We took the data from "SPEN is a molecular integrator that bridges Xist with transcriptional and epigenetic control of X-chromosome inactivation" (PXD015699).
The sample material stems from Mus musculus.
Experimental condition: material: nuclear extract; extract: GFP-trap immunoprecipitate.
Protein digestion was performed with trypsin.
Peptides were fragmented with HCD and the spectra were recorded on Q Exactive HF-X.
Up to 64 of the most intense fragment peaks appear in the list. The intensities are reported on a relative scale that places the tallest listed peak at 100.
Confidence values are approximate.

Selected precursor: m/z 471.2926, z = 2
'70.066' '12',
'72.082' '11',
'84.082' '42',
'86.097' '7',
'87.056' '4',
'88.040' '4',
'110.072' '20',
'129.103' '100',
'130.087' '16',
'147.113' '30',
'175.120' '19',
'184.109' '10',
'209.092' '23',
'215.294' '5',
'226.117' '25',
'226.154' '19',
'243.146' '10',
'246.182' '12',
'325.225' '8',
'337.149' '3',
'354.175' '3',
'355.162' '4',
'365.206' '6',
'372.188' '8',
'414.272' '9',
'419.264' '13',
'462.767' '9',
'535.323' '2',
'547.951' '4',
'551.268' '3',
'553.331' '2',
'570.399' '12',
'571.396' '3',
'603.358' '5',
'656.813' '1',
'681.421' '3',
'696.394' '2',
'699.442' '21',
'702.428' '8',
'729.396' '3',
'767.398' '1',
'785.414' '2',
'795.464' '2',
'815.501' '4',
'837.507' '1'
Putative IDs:
1. NKEVPKVK - 0.99
PTMs: none
Molecular formula: C42H76N12O12
Intensity explained: 65%
Bond coverage: 5 of 7
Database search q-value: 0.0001
From protein: Bromodomain adjacent to zinc finger domain protein 2A (Baz2a, Q91YE5)
Residues: 655-662
Protein's organism: Mus musculus
Peak labels:
immonium P 70.066
immonium V 72.082
immonium K-NH3 84.082
a1 87.056
y1-H2O 129.103
y1-NH3 130.087
y1 147.113
b2-NH3 226.117
b2 243.146
y2 246.182
int. VPK 325.225
b3-H2O 354.175
b3-NH3 355.162
b3 372.188
y7^2+ 414.272
y5 570.399
y6-H2O 681.421
y6 699.442
b7 795.464